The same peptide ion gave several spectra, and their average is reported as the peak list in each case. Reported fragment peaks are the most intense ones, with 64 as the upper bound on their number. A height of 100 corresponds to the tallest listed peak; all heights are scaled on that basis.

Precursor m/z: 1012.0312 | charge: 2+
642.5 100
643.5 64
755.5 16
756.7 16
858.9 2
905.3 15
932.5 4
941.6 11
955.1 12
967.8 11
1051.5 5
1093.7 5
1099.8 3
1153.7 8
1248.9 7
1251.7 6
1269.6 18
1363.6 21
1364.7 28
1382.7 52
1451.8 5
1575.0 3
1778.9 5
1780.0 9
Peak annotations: y5 642.5 | y6 +I 755.5 | y8 +GE 941.6 | y12 1451.8 | y15²⁺ +PFL 905.3 | b11-NH3 1251.7 | b12-H2O 1363.6 | b12-NH3 1364.7 | b14-NH3 1575.0 | b16-H3PO4 1778.9
First choice: LTPFLELTS[Phospho]GEIPLWVK
Assignment confidence: 50%
Could also be: LTPFLELT[Phospho]SGEIPLWVK [40%]

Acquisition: The sample was prepared from Plasmodium falciparum. Fragmented using CID. Fragment m/z values are accurate only to about 0.5.